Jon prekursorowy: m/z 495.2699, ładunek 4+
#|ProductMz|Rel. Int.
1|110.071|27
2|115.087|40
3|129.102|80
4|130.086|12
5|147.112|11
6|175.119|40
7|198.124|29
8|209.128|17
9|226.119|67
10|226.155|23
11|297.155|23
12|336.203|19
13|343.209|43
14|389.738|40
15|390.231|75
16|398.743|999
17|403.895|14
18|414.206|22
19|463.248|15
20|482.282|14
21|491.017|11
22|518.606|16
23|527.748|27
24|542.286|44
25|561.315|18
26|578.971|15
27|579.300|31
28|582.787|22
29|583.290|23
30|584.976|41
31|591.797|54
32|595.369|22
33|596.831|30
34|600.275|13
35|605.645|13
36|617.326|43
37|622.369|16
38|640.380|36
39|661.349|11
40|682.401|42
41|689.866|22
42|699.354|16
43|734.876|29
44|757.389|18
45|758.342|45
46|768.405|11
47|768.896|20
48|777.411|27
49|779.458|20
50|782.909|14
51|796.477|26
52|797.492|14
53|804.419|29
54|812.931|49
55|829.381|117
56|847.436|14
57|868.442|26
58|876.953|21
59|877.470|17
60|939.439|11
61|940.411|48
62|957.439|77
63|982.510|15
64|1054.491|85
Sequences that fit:
1. KPQAGTGEAARDPSLRPAR (90%)
Chemical formula: C82H140N30O27
Share of listed intensity explained: 72%
Measured neutral mass: 1977.050 Da
Residues whose order the peaks leave open: G5-E8, A9-D12, P13-R16, P17-A18
Explained peaks: 398.743 is y7 2+, 390.231 is y7-NH3 2+, 226.119 is internal-PQ, 591.797 is b12 2+, 812.931 is y16 2+, 542.286 is y16 3+, 343.209 is y3, 617.326 is y18 3+, 682.401 is y6-NH3, 584.976 is y17 3+, 175.119 is y1, 389.738 is y7-H2O 2+, 596.831 is y11-NH3 2+, 198.124 is internal-PQ-CO, 804.419 is y16-NH3 2+, 777.411 is y15 2+, 868.442 is y17-NH3 2+, 796.477 is y7, 226.155 is b2, 297.155 is internal-PQA, 583.290 is b12-H2O 2+ isotope, 689.866 is y13-NH3 2+, 414.206 is internal-AARD, 595.369 is y5-NH3, 582.787 is b12-H2O 2+, 876.953 is y17 2+, 779.458 is y7-NH3, 768.896 is y15-NH3 2+, 336.203 is b3-H2O, 561.315 is y10-NH3 2+, 209.128 is b2-NH3, 622.369 is internal-PSLRPA, 518.606 is y15 3+, 463.248 is y18 4+, 482.282 is y4-NH3, 403.895 is y11 3+, 661.349 is y12-NH3 2+, 768.405 is y15-H2O 2+, 491.017 is precursor-NH3 4+

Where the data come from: Sample conditions: run type: standard. The peptide ions were fragmented by HCD. The peptides are synthetic standards.